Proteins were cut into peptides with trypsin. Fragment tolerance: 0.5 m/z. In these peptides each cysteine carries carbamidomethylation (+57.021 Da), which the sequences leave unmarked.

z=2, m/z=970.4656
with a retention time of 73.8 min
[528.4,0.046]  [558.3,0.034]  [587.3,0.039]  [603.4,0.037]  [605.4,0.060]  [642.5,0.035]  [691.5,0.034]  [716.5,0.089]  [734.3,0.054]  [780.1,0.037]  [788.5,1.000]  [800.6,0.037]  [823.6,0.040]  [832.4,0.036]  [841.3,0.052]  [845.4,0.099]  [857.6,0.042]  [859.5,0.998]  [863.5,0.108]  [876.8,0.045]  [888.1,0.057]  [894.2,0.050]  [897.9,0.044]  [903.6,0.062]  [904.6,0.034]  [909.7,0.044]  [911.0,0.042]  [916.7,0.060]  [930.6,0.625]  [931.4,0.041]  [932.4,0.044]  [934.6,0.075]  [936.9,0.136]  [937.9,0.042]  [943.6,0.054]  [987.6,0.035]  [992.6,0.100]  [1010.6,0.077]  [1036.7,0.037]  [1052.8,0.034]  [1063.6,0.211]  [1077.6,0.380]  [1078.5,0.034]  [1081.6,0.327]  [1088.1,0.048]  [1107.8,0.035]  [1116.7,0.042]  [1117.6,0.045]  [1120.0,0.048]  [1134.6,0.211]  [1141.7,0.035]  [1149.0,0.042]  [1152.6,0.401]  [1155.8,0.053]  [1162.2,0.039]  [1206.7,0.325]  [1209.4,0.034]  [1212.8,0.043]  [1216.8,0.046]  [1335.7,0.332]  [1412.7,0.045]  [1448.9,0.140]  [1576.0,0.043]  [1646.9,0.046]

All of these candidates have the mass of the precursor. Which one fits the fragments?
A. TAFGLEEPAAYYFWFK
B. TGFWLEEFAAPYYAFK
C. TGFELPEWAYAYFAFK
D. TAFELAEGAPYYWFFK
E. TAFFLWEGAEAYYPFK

Best fit: B

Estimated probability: 0.99
Identified fragments: {"y4": 528.4, "y5": 691.5, "y6": 788.5, "y7": 859.5, "y8": 930.6, "y9": 1077.6, "y10": 1206.7, "y11": 1335.7, "y12": 1448.9, "b5": 605.4, "b6": 734.3, "b7": 863.5, "b8": 1010.6, "b9": 1081.6, "b10": 1152.6, "b12": 1412.7, "b14": 1646.9, "b6-H2O": 716.5, "b7-H2O": 845.4, "b8-H2O": 992.6, "b9-H2O": 1063.6, "b10-H2O": 1134.6, "y9 isotope": 1078.5}